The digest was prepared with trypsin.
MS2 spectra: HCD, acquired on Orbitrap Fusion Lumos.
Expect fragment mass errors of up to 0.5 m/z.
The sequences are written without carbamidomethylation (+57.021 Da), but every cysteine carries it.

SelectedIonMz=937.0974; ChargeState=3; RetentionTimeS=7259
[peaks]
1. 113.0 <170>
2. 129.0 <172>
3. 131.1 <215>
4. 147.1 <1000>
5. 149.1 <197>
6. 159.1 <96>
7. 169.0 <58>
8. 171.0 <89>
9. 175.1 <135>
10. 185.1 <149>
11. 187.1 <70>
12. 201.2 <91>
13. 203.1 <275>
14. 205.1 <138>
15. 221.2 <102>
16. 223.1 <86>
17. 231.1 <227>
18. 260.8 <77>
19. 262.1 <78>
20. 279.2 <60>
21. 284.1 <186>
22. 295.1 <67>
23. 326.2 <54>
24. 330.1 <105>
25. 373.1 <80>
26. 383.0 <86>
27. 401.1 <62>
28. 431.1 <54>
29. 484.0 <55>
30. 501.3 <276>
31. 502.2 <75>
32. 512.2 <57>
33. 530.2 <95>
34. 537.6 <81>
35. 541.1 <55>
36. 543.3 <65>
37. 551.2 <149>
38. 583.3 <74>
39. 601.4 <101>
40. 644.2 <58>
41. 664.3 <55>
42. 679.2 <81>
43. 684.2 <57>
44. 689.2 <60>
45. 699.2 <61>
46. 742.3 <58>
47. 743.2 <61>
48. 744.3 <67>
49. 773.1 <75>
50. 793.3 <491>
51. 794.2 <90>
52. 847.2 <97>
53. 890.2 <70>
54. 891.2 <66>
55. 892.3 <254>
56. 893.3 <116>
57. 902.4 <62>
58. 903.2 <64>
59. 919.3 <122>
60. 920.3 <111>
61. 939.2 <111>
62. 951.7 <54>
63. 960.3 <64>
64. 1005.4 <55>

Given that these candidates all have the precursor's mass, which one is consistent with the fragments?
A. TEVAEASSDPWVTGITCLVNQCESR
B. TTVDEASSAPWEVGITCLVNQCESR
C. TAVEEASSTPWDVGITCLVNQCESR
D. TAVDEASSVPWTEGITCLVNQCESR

A fits best. Matched b and y fragment ions: 16 for A, 10 for B, 13 for C and 9 for D.

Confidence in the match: firm
Peak labels:
159.1,imm W
175.1,y1
203.1,a2
231.1,b2
262.1,y2
330.1,b3
401.1,b4
512.2,b5-H2O
530.2,b5
551.2,y4
601.4,b6
679.2,y5
793.3,y6
794.2,y6 isotope
892.3,y7
893.3,y7 isotope
1005.4,y8